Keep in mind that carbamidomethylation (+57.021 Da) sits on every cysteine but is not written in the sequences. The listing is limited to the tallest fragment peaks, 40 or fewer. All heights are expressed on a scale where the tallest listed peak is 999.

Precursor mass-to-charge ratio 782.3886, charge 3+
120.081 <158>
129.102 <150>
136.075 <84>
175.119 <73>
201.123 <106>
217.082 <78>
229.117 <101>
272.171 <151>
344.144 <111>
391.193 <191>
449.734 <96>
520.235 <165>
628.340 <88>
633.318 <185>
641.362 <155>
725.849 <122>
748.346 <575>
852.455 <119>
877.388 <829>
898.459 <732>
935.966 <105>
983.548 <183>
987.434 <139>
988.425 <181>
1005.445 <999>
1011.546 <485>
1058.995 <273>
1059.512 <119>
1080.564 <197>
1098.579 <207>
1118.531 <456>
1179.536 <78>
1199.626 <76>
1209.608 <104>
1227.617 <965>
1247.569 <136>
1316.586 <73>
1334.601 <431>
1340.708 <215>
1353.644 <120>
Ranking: {"IRELET(+27.99)QISELQEDLESER": "85%"}
Molecular formula: C97H161N27O40; Theoretical neutral mass: 2344.1394 Da; Precursor mass error: +1.9 ppm; Protein match: Myosin-9 (Myh9, Q8VDD5); Location: 1106-1124; Observed mass: 2344.144 Da; Residues whose order the peaks leave open: I1-E5, T6-Q7, S17-E18
Labelled peaks:
y1: 175.119
internal IS: 201.123
internal SE: 217.082
internal DL: 229.117
y3: 391.193
b7++: 449.734
y4: 520.235
y5: 633.318
b5: 641.362
y6: 748.346
y7: 877.388
b7: 898.459
a8: 983.548
y8-H2O: 987.434
y8-NH3: 988.425
y8: 1005.445
b8: 1011.546
b9-H2O: 1080.564
b9: 1098.579
y9: 1118.531
a10: 1199.626
b10-H2O: 1209.608
b10: 1227.617
y10: 1247.569
y11-H2O: 1316.586
y11: 1334.601
b11: 1340.708

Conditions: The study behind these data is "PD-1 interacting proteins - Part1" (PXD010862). Source organism: Mus musculus. The protein sample was treated with trypsin for digestion. Mass spectrometer: Orbitrap Fusion Lumos. Charge deconvolution was applied to those fragments whose charge was readable.